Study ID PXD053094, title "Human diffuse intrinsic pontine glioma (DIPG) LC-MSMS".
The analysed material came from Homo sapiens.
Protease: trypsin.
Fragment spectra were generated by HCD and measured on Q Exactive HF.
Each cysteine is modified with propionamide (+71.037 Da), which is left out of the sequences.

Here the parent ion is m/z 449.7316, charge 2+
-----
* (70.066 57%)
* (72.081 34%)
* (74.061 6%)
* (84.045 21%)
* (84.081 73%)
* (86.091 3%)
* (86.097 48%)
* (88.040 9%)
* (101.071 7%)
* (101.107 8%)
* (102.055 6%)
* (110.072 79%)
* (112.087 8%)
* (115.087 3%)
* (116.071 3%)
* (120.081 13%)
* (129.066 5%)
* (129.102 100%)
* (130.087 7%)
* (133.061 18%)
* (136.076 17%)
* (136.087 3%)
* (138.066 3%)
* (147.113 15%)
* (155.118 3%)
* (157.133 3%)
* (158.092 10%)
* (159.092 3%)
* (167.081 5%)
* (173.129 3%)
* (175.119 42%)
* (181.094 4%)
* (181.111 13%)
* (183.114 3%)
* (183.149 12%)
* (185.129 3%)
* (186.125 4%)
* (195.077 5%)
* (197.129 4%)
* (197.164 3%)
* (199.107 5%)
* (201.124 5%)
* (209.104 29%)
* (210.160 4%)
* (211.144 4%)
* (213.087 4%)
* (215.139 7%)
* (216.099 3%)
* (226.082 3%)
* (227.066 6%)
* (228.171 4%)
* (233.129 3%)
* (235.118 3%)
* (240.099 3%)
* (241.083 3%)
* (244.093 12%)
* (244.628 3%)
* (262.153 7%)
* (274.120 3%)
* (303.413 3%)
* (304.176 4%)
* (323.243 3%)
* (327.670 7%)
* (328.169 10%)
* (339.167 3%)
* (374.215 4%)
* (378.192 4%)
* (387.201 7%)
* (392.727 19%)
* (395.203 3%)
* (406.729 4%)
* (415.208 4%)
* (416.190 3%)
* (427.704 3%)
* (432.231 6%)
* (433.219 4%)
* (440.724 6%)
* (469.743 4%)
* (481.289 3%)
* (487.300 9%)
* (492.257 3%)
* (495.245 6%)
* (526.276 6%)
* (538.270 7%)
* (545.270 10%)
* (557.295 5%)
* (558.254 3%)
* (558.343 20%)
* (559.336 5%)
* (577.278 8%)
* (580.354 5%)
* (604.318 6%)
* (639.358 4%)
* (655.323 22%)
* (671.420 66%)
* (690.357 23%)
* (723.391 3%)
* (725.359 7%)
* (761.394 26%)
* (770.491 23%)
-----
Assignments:
175.119 y(1)
577.278 y(4)
690.357 y(5)
761.394 y(6)
209.104 b(2)
158.092 y(1)-17
304.176 b(3)-18
433.219 b(4)-18
181.111 a(2)
440.724 p-18^2
84.045 imm E-18
86.097 imm L/I
102.055 imm E
110.072 imm H
112.087 imm R-17
159.092 imm W
Candidates:
#1 HALESWR: 0.98
Theoretical neutral mass: 897.4457 Da
Precursor error: +3.3 ppm
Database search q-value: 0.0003